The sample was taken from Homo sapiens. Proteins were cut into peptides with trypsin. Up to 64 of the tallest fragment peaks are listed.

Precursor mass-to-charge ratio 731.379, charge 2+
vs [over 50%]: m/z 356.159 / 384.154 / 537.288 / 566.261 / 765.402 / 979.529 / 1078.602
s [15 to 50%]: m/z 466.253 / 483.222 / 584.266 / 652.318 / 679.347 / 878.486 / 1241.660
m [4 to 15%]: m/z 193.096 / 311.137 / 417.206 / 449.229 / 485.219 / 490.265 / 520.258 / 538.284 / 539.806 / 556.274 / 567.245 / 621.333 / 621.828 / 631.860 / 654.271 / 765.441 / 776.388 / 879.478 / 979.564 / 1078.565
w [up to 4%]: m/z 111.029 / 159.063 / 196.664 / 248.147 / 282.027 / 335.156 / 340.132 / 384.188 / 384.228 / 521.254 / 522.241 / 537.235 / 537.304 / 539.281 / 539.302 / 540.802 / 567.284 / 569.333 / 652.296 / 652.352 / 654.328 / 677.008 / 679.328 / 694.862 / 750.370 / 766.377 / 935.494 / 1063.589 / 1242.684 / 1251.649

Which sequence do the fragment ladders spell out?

The neutral mass is 1460.743 Da for the 2+ precursor at m/z 731.379.

The y series is read from the C-terminus and starts from water plus a proton (19.018):
y? 466.253: +447.235 = a stretch that the mass alone does not identify
y? 537.288: +71.035 = A
y? 652.318: +115.030 = D
y? 765.402: +113.084 = L/I
y? 878.486: +113.084 = L/I
y? 979.529: +101.043 = T
y? 1078.602: +99.073 = V
y? 1241.660: +163.058 = Y
From the final y ion to the whole peptide (MH+): 220.09 = Y with the terminal +57.02

From a start of one proton (1.007), the b ions read from the N-terminal end:
b? 384.154: +383.147 = a stretch that the mass alone does not identify
b? 483.222: +99.068 = V
b? 584.266: +101.044 = T

Sequence with mass gaps: [Carbamidomethyl]-YYVTLLDA[447.235 Da]. I and L are not distinguished.

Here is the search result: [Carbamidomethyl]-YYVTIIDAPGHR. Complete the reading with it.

- PGHR: calculated 447.234, observed 447.235
The peptide's calculated mass is 1460.741 Da.

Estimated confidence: 90%
Peak annotations: a1 = 193.096; a2 = 356.159; b2 = 384.154; y4-NH3 = 449.229; y4 = 466.253; b3 = 483.222; y9^2+ = 490.265; y5-NH3 = 520.258; y5 = 537.288; y10^2+ = 539.806; a4 = 556.274; b4-H2O = 566.261; b4 = 584.266; y11^2+ = 621.333; y6 = 652.318; b5-H2O = 679.347; y7 = 765.402; y8 = 878.486; y9 = 979.529; y10 = 1078.602; y11 = 1241.660